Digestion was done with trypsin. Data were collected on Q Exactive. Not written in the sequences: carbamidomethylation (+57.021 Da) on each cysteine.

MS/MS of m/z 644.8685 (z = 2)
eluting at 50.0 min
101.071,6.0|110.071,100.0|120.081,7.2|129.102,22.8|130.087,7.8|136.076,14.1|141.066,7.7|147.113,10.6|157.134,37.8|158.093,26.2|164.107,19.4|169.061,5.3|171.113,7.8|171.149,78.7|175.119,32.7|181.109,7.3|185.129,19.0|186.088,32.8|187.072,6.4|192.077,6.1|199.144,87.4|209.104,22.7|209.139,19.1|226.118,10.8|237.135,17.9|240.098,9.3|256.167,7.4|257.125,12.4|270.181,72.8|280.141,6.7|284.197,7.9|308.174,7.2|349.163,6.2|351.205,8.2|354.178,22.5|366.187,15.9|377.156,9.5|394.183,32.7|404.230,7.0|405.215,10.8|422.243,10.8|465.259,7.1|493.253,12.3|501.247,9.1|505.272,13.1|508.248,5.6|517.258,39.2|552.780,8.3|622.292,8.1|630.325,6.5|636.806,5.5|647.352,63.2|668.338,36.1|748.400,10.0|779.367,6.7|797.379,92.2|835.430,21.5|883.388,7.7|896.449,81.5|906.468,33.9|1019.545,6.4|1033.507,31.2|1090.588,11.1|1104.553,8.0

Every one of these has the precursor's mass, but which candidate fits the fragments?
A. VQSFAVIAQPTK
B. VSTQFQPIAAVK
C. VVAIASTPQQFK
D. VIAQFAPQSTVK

Choose C, VVAIASTPQQFK. Totals of matched b and y ions: 1 for A, 1 for B, 10 for C and 2 for D.

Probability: 0.99
Explained peaks: y1 +K = 147.113 | y3 +QF = 422.243 | y5 +PQ = 647.352 | y6 +T = 748.400 | y7 +S = 835.430 | y8 +A = 906.468 | y9 +I = 1019.545 | y10 +A = 1090.588 | b2 +VV = 199.144 | b3 +A = 270.181 | y1-H2O = 129.102 | y1-NH3 = 130.087 | y3-H2O = 404.230 | y3-NH3 = 405.215 | y5-NH3 = 630.325 | y6-NH3²⁺ = 366.187 | a2 = 171.149 | int. AIA = 256.167 | int. VAI = 284.197 | int. PQQ = 354.178 | int. PQQF = 501.247 | imm Q = 101.071 | imm F = 120.081